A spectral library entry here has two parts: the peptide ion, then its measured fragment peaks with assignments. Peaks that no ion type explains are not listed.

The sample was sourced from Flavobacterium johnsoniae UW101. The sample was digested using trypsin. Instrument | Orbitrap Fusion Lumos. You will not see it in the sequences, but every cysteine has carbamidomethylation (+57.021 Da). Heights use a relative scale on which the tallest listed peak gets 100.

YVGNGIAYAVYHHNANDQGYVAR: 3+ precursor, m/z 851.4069
175.1187 10 y1+
229.0929 7 internal-GNG
235.1440 100 a2+
263.1390 21 b2+
306.1447 8 internal-AYA
320.1610 6 b3+
396.1882 6 y7-NH3++
474.1981 9 b5-NH3+
565.3104 5 y5+
622.7921 18 y11++
691.3221 16 y12++
693.3688 36 y6+
772.8539 15 y13++
808.3971 6 y7+
822.3896 8 y14++
857.9073 18 y15++
922.4402 10 y8+
939.4391 26 y16++
966.4423 7 y17-NH3++
974.9579 59 y17++
993.4763 18 y9+
1031.5035 6 y18++
1060.0093 14 y19++
1060.5105 25 y19++ isotope
1107.5193 52 y10+
1137.0297 12 y21-NH3++
1137.5338 18 y21-NH3++ isotope
1145.5427 48 y21++
1227.5513 8 y11-NH3+
1244.5789 73 y11+
1381.6360 35 y12+
1544.7004 28 y13+
1643.7699 12 y14+
1714.8081 9 y15+
Confidence in the match: 99%

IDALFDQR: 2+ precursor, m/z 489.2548
120.0798 6 immonium F
175.1180 12 y1+
187.0704 3 internal-DA
201.1224 28 a2+
229.1174 67 b2+
272.1593 4 a3+
286.1497 8 y2-NH3+
300.1544 36 b3+
303.1765 100 y2+
418.2032 13 y3+
565.2709 46 y4+
678.3549 24 y5+
749.3910 68 y6+
864.4182 66 y7+
Confidence in the match: 99%

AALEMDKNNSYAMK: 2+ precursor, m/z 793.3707
136.0754 28 immonium Y
143.0810 30 b2+
147.1125 55 y1+
185.1281 19 internal-AL
243.1338 60 internal-LE
256.1656 55 b3+
278.1535 28 y2+
349.1906 65 y3+
537.7473 34 b10++
601.2717 41 y10++
656.7812 25 y11-H2O++
665.7950 22 y11++
713.3270 24 y6+
827.3715 46 y7+
955.4696 49 y8+
1070.4939 100 y9+
1201.5283 75 y10+
1237.5566 22 b11+
1313.5629 22 y11-NH3+
1330.5665 37 y11+
Confidence in the match: 99%

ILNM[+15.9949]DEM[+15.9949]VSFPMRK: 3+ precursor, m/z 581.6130
199.1800 70 a2+
227.1750 16 b2+
262.0849 8 internal-NM[+15.9949]
266.1568 17 y4++
392.1105 7 internal-M[+15.9949]DE
434.2536 7 y3+
531.3068 100 y4+
678.3751 36 y5+
726.8341 20 y12-CH4SO++
727.3347 25 y12-CH4SO++ isotope
732.3228 11 b6+
747.3964 8 y6-H2O+
758.8315 17 y12++
765.4068 65 y6+
783.3727 8 y13-CH4SO++
783.8787 10 y13-CH4SO++ isotope
815.3671 13 y13++
864.4734 23 y7+
879.3552 9 b7+
947.5121 8 y8-CH4SO+
1011.5075 12 y8+
1191.5730 11 y10-CH4SO+
1255.5739 11 y10+
Confidence in the match: 99%

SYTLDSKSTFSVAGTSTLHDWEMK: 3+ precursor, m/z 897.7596
216.1345 16 internal-SK
223.1078 100 a2+
251.1026 33 b2+
278.1536 36 y2+
330.1676 12 internal-TLD
334.1407 21 b3-H2O+
352.1504 32 b3+
447.2274 12 b4-H2O+
593.2758 25 y4+
708.3036 15 y5+
845.3631 52 y6+
882.4282 11 b8+
958.4459 21 y7+
1059.4945 23 y8+
1146.5238 35 y9+
1199.5532 27 b11-H2O+
1217.5786 15 b11+
1218.5793 16 b11+ isotope
1247.5714 22 y10+
1304.5989 49 y11+
1375.6306 59 y12+
Confidence in the match: 99%